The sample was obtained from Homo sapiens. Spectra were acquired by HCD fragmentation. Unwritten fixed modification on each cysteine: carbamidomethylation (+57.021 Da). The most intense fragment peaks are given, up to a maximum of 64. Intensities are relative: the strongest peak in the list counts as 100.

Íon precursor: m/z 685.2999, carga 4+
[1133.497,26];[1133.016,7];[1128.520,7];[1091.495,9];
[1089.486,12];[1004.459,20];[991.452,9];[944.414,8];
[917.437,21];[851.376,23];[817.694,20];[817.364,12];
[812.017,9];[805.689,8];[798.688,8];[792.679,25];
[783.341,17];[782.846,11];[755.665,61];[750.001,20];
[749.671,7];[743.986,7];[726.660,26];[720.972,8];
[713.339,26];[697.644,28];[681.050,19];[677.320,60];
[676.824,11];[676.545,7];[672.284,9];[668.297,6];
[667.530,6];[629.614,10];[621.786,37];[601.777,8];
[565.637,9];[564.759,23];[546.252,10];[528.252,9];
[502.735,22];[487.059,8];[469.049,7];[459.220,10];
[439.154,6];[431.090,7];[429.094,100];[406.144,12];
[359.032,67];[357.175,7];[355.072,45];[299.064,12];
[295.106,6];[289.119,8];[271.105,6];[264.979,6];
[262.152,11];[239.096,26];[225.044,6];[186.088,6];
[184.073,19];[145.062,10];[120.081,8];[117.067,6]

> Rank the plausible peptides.
GSGSGQSSGFGQHGSGSGQSSGFGQHESR
Estimated confidence: 99%

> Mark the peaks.
755.665 y23^3+, 697.644 y21^3+, 726.660 y22^3+, 713.339 y6, 851.376 y17^2+, 502.735 y9^2+, 917.437 y8, 1004.459 y9, 817.694 y25^3+ M+1, 681.050 parent-NH3^4+, 184.073 b3-H2O, 783.341 b26^3+, 817.364 y25^3+, 1089.486 y22^2+, 782.846 y16^2+, 262.152 y2, 145.062 b2, 546.252 y10^2+, 459.220 y8^2+, 629.614 y19^3+, 528.252 y4, 1091.495 y10, 289.119 b4, 601.777 y11-NH3^2+, 120.081 Imm-F, 357.175 y6^2+, 1133.016 y23^2+, 117.067 a2, 271.105 b4-H2O

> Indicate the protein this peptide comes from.
Filaggrin-2 (FLG2, Q5D862), residues 584 to 612.

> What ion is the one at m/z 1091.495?
The signal at m/z 1091.495 is annotated y10: the last 10 residues (SSGFGQHESR), charge 1+.

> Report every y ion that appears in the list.
y2, y4, y6, y8, y9, y10, y16, y17, y19, y21, y22, y23 and y25.